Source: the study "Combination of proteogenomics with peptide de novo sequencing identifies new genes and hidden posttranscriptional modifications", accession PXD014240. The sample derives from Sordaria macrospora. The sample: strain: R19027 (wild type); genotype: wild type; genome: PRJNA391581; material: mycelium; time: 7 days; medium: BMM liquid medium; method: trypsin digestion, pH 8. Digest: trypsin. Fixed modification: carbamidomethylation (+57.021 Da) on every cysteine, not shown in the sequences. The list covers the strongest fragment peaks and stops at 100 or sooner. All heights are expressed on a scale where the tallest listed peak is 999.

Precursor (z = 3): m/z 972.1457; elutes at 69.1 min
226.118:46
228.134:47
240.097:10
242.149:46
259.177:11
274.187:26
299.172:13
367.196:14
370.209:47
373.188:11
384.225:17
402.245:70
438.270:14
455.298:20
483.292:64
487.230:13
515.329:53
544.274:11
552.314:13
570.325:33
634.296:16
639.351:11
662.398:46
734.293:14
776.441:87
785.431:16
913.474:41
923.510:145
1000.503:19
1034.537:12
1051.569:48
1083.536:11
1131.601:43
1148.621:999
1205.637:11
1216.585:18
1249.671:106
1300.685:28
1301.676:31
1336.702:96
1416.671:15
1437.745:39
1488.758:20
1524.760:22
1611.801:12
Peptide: AAVQLSSQQSTDSSSTSTPQFNFIQVR, probability 0.99
Intensity explained: 90%; Protein's organism: Sordaria macrospora; Measured neutral mass: 2913.415 Da; Stretches of unproven order: A1-V3, S7-Q9, T11-D12, V26-R27
Peak identities:
y2	274.187
y3	402.245
y4	515.329
y5	662.398
y6	776.441
y7	923.510
y8	1051.569
y9	1148.621
y10	1249.671
y11	1336.702
y12	1437.745
y14	1611.801
b3	242.149
b4	370.209
b5	483.292
b6	570.325
b9	913.474
b10	1000.503
b12	1216.585
y8-NH3	1034.537
y9-NH3	1131.601
b6-H2O	552.314
b7-H2O	639.351
b11-H2O	1083.536
a5	455.298
internal PQ	226.118
internal VQ	228.134
internal AVQ	299.172
internal PQF	373.188
internal PQFN	487.230
internal PQFNF	634.296